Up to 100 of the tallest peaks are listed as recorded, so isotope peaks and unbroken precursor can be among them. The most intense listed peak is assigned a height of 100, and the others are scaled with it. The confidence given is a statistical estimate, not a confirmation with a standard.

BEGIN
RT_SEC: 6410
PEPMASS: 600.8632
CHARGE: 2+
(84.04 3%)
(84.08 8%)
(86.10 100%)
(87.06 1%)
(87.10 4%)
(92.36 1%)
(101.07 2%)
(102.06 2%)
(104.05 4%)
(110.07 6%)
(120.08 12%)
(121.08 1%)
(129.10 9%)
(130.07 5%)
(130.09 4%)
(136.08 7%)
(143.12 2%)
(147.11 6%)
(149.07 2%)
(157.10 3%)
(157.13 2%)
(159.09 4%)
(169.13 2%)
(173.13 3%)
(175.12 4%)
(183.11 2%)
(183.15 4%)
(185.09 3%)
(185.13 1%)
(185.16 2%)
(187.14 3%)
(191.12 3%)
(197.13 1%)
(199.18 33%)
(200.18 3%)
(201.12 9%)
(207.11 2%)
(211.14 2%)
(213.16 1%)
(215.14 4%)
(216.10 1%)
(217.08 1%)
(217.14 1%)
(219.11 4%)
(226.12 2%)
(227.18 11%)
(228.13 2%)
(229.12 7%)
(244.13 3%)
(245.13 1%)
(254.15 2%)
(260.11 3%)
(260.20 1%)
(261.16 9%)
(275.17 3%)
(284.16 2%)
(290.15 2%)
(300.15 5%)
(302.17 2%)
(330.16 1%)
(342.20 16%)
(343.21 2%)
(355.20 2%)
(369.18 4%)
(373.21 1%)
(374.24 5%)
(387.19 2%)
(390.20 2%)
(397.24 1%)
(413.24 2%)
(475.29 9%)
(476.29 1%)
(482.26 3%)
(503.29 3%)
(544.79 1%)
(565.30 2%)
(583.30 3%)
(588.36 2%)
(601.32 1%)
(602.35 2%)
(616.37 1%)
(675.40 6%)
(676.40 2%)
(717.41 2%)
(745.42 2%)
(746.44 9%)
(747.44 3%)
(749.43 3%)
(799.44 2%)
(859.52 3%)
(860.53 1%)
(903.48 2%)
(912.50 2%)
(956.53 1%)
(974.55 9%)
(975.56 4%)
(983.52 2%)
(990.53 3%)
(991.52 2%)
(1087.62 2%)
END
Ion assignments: immonium K-NH3 at 84.08; immonium L/I at 86.10; immonium N at 87.06; immonium L/I M+1 at 87.10; y_1-H2O at 129.10; y_1-NH3 at 130.09; y_1 at 147.11; int LA-CO at 157.13; int SI-CO at 173.13; int SI-H2O at 183.11; int LA at 185.13; int IT-CO at 187.14; int IT-H2O at 197.13; a_2 at 199.18; a_2 M+1 at 200.18; int SI at 201.12; int IT at 215.14; b_2 at 227.18; int LN at 228.13; int LD at 229.12; y_2-NH3 at 244.13; y_2-NH3 M+1 at 245.13; y_2 at 261.16; int SIT-H2O at 284.16; int DLA at 300.15; int SIT at 302.17; b_3 at 342.20; b_3 M+1 at 343.21; int ASIT at 373.21; y_3 at 374.24; int DLAS at 387.19; int LDLA at 413.24; y_4 at 475.29; y_4 M+1 at 476.29; y_6 at 675.40; y_6 M+1 at 676.40; y_7 at 746.44; y_7 M+1 at 747.44; y_8 at 859.52; y_8 M+1 at 860.53; y_9-H2O at 956.53; y_9 at 974.55; y_9 M+1 at 975.56
Suggested sequence: ILDLASITLNK
ID confidence: 99%
Modified residues: none | Chemical formula: C54H97N13O17 | Calculated monoisotopic mass: 1199.7125 Da | Share of listed intensity explained: 68% | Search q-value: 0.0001 | Protein match: Serine hydroxymethyltransferase (LOC100305381, C6ZJY9) | Observed mass: 1199.712 Da | Order not fixed by the main ion series: S6-I7
Likely co-fragmented peptide: LPSWTLLDGAK, charge 2, m/z 600.83; its peaks: b_2 at 211.14; y_3 at 275.17; y_6 at 616.37; y_7 at 717.41; b_9 at 983.52; y_9 at 990.53

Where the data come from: The sample was taken from Glycine max. Recorded for this sample: material: leaf; setting: growth chamber, vermiculite; time: 28 days after planting. Digestion: trypsin. Data were collected on Q Exactive HF.